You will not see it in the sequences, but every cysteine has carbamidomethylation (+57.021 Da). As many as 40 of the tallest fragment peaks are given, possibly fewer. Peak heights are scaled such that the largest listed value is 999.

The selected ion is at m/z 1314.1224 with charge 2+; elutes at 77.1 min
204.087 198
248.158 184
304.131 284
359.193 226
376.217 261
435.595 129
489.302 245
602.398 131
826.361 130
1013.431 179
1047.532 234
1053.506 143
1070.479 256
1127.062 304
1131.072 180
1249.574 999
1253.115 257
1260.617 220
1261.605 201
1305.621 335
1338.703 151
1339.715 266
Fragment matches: y2 +TK at 248.158 | y3 +Q at 376.217 | y4 +L at 489.302 | y9 at 1047.532 | y20 2+ at 1127.062 | b3 +TMA at 304.131 | b10 at 1053.506 | b19 2+ at 1013.431 | y3-NH3 at 359.193 | precursor-NH3 2+ at 1305.621
Top candidate: TMAAPQD[-18.0106]SLRPGEEDEGMQLLQTK (0.25); else TMAAPQDS[-18.0106]LRPGEEDEGMQLLQTK (0.05)
The fragments leave the site open.
Measured neutral mass: 2626.230 Da

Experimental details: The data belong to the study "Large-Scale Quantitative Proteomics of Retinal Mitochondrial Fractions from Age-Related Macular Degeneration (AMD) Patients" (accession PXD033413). Species: Homo sapiens. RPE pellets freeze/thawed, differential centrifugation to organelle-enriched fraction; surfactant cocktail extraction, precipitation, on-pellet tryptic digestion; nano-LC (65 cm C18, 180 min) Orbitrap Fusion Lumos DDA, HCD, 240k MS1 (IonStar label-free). Sample conditions: material: retinal pigment epithelium, organelle-enriched fraction; clinical group: early AMD (Minnesota Grading System stage 2). Digested with trypsin. The mass spectrometer was Orbitrap Fusion Lumos.